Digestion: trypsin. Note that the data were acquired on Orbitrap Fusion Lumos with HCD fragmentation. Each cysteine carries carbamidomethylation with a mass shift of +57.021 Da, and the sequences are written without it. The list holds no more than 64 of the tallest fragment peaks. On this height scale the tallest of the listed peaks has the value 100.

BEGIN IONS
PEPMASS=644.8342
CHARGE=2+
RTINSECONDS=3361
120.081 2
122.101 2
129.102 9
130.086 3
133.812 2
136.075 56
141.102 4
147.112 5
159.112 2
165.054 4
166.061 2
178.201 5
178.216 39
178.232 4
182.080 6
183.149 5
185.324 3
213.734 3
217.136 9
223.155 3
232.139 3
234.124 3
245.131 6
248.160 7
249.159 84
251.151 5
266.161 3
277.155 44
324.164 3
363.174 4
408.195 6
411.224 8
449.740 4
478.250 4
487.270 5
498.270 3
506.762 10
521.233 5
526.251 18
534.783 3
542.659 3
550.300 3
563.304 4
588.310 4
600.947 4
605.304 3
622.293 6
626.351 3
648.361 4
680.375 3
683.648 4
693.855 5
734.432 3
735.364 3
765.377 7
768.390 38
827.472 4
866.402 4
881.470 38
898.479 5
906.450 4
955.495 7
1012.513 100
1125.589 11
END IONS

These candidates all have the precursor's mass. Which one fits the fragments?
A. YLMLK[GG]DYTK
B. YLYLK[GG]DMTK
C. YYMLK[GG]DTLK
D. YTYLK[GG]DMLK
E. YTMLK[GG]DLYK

Answer: A
Series b and y, matched ions: 12 for A, 7 for B, 3 for C, 3 for D and 4 for E.

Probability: 0.99
Assigned peaks: y1-H2O (129.102), y1-NH3 (130.086), Y immonium (136.075), y1 (147.112), int. LM-CO (217.136), int. LM (245.131), y2 (248.160), a2 (249.159), b2 (277.155), b3 (408.195), y3 (411.224), int. MLK[GG] (487.270), y7++ (506.762), int. K[GG]DY (521.233), y4 (526.251), y8++ (563.304), y5 (768.390), y6 (881.470), y7 (1012.513), y8 (1125.589)